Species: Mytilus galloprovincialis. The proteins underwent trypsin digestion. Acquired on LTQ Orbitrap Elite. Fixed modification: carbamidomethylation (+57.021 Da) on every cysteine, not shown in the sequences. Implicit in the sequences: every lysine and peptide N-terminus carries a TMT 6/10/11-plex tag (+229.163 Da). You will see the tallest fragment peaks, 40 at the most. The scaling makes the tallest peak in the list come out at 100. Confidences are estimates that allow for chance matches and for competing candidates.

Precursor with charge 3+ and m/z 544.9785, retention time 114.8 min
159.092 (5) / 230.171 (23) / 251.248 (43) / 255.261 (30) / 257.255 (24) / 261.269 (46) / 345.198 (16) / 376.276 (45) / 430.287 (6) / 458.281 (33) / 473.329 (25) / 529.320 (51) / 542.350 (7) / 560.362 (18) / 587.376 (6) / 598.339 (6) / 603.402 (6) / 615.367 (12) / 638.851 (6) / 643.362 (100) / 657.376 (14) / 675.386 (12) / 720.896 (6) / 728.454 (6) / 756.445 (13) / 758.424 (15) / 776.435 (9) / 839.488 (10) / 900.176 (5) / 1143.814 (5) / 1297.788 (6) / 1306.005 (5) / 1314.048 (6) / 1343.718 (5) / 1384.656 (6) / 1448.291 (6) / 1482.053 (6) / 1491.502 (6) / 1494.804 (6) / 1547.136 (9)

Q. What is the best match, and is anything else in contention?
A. DLANLTTDSPK
Certainty: 0.99

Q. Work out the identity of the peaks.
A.
intact tag 230.171
b1 345.198
y1 376.276
a2 430.287
b2 458.281
y2 473.329
b3 529.320
y3-H2O 542.350
y3 560.362
a4 615.367
b4 643.362
y4-H2O 657.376
y4 675.386
a5 728.454
b5 756.445
y5-H2O 758.424
y5 776.435
b6-H2O 839.488

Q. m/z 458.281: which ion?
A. The peak at m/z 458.281 is the ion b2, which here means the first 2 residues (DL), charge 1+.

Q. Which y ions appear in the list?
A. y1, y2, y3, y4 and y5.

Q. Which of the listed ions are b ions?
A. b1, b2, b3, b4 and b5.

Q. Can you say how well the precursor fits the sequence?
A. The calculated m/z is 544.9785, so the error is 0.0 ppm.